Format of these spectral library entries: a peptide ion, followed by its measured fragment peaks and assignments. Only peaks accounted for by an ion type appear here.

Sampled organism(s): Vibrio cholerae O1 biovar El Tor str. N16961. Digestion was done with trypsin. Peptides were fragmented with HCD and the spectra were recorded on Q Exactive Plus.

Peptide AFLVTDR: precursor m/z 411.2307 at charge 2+
    120.081 (rel. 79) "F immonium"
    158.091 (rel. 2) "y1-NH3"
    175.118 (rel. 37) "y1"
    185.164 (rel. 10) "internal-LV-CO"
    191.117 (rel. 74) "a2"
    213.159 (rel. 4) "internal-LV"
    219.112 (rel. 35) "b2"
    290.146 (rel. 2) "y2"
    332.195 (rel. 7) "b3"
    374.166 (rel. 7) "y3-NH3"
    391.193 (rel. 36) "y3"
    472.250 (rel. 3) "y4-H2O"
    490.261 (rel. 63) "y4"
    586.322 (rel. 2) "y5-NH3"
    603.344 (rel. 100) "y5"
    750.409 (rel. 4) "y6"
Posterior probability: 99%

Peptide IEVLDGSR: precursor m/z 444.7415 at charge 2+
    102.055 (rel. 4) "E immonium"
    158.091 (rel. 2) "y1-NH3"
    175.118 (rel. 7) "y1"
    185.164 (rel. 5) "internal-VL-CO"
    201.122 (rel. 4) "internal-EV-CO"
    213.158 (rel. 3) "internal-VL"
    215.138 (rel. 54) "a2"
    229.117 (rel. 1) "internal-EV"
    243.133 (rel. 55) "b2"
    301.159 (rel. 1) "y3-H2O"
    302.144 (rel. 1) "y3-NH3"
    319.171 (rel. 49) "y3"
    342.201 (rel. 7) "b3"
    417.170 (rel. 5) "y4-NH3"
    434.197 (rel. 26) "y4"
    530.253 (rel. 2) "y5-NH3"
    547.281 (rel. 45) "y5"
    628.335 (rel. 2) "y6-H2O"
    629.320 (rel. 2) "y6-NH3"
    646.349 (rel. 100) "y6"
    757.383 (rel. 8) "y7-H2O"
    775.390 (rel. 44) "y7"
Posterior probability: 99%

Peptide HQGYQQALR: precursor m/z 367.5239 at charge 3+
    101.071 (rel. 29) "Q immonium"
    110.071 (rel. 39) "H immonium"
    136.075 (rel. 100) "Y immonium"
    157.133 (rel. 8) "internal-AL-CO"
    158.092 (rel. 10) "y1-NH3"
    175.118 (rel. 51) "y1"
    185.127 (rel. 5) "internal-AL"
    248.112 (rel. 6) "b2-H2O"
    249.096 (rel. 15) "b2-NH3"
    266.124 (rel. 45) "b2"
    271.174 (rel. 9) "y2-NH3"
    288.201 (rel. 38) "y2"
    305.134 (rel. 24) "b3-H2O"
    323.145 (rel. 35) "b3"
    359.238 (rel. 58) "y3"
    458.212 (rel. 24) "a4"
    469.284 (rel. 10) "y4-H2O"
    470.269 (rel. 26) "y4-NH3"
    486.206 (rel. 39) "b4"
    487.295 (rel. 45) "y4"
    598.328 (rel. 23) "y5-NH3"
    614.266 (rel. 15) "b5"
Posterior probability: 99%